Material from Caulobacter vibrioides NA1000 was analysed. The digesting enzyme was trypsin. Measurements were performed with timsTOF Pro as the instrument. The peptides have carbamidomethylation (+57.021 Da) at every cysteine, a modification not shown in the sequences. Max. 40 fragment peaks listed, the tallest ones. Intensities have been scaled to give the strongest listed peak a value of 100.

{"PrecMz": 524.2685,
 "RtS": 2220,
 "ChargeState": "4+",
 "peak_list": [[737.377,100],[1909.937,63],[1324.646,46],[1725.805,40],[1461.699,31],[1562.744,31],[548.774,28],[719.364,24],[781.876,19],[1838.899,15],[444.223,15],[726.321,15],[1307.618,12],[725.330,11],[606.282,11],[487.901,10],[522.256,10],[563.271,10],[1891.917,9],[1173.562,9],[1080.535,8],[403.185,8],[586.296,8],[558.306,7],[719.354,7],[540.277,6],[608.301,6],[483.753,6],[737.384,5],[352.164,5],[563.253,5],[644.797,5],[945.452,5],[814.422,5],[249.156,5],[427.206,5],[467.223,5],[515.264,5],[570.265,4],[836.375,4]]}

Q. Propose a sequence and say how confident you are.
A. ALALYTHLDMLDHRPGDR, 99%

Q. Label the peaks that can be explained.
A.
y4: 444.223
THLD internal: 467.223
y12^3: 487.901
LYTH internal: 515.264
y9^2: 548.774
y10^2: 606.282
y6-H2O: 719.364
y6: 737.377
y13^2: 781.876
y11-NH3: 1307.618
y11: 1324.646
y12: 1461.699
y13: 1562.744
y14: 1725.805
y15: 1838.899
y16-H2O: 1891.917
y16: 1909.937

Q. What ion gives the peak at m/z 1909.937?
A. At m/z 1909.937: y16, corresponding to the last 16 residues (ALYTHLDMLDHRPGDR), charge 1+.

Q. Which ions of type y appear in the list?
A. y4, y6, y9, y10, y11, y12, y13, y14, y15 and y16.

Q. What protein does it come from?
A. Acetylspermidine deacetylase (CCNA_02153, A0A0H3CB98), residues 2 to 19.